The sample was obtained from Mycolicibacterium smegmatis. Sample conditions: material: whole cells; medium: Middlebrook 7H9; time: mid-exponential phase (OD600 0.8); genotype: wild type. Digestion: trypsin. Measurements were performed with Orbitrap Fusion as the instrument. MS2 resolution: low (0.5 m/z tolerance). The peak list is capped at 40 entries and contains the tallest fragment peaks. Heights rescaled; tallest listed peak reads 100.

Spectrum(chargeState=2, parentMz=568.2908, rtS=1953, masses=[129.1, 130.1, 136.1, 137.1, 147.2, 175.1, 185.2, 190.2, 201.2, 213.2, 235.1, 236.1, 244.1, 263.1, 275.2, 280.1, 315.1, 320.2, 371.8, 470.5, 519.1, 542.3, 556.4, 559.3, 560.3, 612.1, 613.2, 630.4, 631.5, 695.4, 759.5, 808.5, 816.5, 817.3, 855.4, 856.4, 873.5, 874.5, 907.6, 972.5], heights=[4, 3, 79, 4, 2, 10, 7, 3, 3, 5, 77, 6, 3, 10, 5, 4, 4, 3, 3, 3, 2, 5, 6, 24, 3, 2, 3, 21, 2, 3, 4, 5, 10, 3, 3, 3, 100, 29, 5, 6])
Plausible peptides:
1. YVGGEAPSLSR (confident)
Formula: C49H78N14O17 | Theoretical neutral mass: 1134.5669 Da | Intensity explained: 60% | Bond coverage: 7 of 10 | Source protein: Transcription-repair-coupling factor (mfd, A0R3C5) | Residues whose order the peaks leave open: A6-L9
Explained peaks: 175.1: y1, 235.1: a2, 244.1: y2-H2O, 263.1: b2, 320.2: b3, 542.3: y5-NH3, 630.4: y6, 631.5: y6 M+1, 759.5: y7, 816.5: y8, 817.3: y8 M+1, 855.4: y9-H2O, 873.5: y9, 874.5: b9, 972.5: y10